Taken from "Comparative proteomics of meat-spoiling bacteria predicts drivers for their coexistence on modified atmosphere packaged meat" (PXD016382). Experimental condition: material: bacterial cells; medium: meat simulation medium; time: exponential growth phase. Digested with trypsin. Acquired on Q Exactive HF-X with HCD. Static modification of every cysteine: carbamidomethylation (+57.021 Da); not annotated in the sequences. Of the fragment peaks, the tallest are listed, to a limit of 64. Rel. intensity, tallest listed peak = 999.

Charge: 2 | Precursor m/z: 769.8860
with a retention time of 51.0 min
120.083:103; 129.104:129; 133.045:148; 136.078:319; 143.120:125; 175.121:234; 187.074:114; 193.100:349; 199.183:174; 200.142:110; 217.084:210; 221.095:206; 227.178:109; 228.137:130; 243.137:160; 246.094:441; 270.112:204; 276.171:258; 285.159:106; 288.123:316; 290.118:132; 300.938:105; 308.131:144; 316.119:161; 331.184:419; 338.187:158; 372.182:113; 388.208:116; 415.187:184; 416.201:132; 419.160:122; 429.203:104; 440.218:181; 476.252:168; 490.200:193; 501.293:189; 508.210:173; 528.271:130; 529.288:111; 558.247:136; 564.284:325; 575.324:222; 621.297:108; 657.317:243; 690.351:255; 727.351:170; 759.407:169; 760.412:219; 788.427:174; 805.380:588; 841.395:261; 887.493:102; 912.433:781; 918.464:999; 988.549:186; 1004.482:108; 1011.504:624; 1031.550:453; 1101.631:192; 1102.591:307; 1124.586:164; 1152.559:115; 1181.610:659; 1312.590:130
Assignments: 136.078 is Y immonium, 175.121 is y1, 193.100 is a2, 221.095 is b2, 270.112 is SEA-H2O internal, 276.171 is y2, 288.123 is SEA internal, 290.118 is b3-H2O, 308.131 is b3, 415.187 is DVAE internal, 419.160 is b4-H2O, 476.252 is y4, 490.200 is b5-H2O, 508.210 is b5, 575.324 is y5, 621.297 is b6, 690.351 is y6, 805.380 is y7, 918.464 is y8, 1031.550 is y9, 1102.591 is y10
Top candidate: GYSEAILDDVAETR
Estimated probability: 0.90
Mods: none
Elemental formula: C65H103N17O26
Calculated monoisotopic mass: 1537.7260 Da
Backbone bonds with an ion: 11 of 13
Organism: Carnobacterium maltaromaticum
Precursor neutral mass: 1537.757 Da
Order not shown by the fragments: G1-Y2, A11-E12
Probably mixed in: MGGIGLVANYPEYR/2 at m/z 770.40, with 246.094 is b3, 338.187 is y2, 416.201 is b5, 529.288 is b6, 564.284 is y4, 727.351 is y5, 841.395 is y6, 912.433 is y7, 1011.504 is y8, 1124.586 is y9, 1181.610 is y10